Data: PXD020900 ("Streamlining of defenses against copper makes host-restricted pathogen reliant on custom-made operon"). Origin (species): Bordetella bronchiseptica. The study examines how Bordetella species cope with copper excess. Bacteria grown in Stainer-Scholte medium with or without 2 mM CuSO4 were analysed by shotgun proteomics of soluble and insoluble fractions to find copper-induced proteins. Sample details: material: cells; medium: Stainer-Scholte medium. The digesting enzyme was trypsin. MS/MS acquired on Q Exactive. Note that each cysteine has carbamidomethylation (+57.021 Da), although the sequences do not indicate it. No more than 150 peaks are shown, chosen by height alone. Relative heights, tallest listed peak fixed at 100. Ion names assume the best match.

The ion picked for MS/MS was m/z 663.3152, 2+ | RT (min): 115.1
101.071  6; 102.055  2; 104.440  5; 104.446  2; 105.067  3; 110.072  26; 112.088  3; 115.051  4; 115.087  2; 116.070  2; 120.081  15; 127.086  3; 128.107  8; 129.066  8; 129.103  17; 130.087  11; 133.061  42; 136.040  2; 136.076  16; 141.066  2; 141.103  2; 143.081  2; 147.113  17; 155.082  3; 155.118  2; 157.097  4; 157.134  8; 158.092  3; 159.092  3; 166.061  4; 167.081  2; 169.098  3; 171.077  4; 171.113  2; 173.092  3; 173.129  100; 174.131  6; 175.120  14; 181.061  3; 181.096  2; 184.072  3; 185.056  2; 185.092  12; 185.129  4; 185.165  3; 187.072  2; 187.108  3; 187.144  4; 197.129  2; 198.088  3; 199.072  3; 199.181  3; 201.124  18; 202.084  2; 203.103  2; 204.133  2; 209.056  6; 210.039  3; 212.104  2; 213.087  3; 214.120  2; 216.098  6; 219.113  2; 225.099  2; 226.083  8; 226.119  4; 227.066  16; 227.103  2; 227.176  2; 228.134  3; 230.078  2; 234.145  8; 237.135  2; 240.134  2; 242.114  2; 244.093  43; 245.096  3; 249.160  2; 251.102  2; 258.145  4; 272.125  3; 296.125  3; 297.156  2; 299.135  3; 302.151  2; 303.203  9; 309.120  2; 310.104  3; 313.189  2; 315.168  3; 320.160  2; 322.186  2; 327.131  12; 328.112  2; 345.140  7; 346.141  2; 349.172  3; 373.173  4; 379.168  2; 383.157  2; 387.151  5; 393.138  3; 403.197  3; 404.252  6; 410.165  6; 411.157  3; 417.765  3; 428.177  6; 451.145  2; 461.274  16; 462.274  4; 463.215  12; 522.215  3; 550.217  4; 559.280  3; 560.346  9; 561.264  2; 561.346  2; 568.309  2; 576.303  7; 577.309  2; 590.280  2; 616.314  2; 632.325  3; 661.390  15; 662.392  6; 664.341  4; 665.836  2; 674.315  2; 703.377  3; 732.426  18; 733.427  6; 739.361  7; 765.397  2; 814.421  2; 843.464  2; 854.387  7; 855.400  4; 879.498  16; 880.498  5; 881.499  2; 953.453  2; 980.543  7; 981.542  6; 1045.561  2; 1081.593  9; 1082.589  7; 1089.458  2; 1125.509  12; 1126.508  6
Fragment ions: 147.113 (y1 +K), 234.145 (y2 +S), 349.172 (y3 +D), 463.215 (y4 +N), 576.303 (y5 +I), 739.361 (y6 +Y), 854.387 (y7 +D), 953.453 (y8 +V), 1125.509 (y10 +GD), 201.124 (b2 +SI), 258.145 (b3 +G), 373.173 (b4 +D), 129.103 (y1-H2O), 130.087 (y1-NH3), 240.134 (b3-H2O), 173.129 (a2), 272.125 (int GDV), 387.151 (int GDVD), 136.076 (immonium Y), 174.131 (a2 isotope), 577.309 (y5 isotope), 1126.508 (y10 isotope)
Candidates:
1. SIGDVDYINDSK - 99%
Modifications: none
Molecular formula: C56H88N14O23
Calculated monoisotopic mass: 1324.6147 Da
Precursor error: +0.9 ppm
Explained intensity: 30%
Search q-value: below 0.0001
Organism: Bordetella bronchiseptica
Precursor neutral mass: 1324.616 Da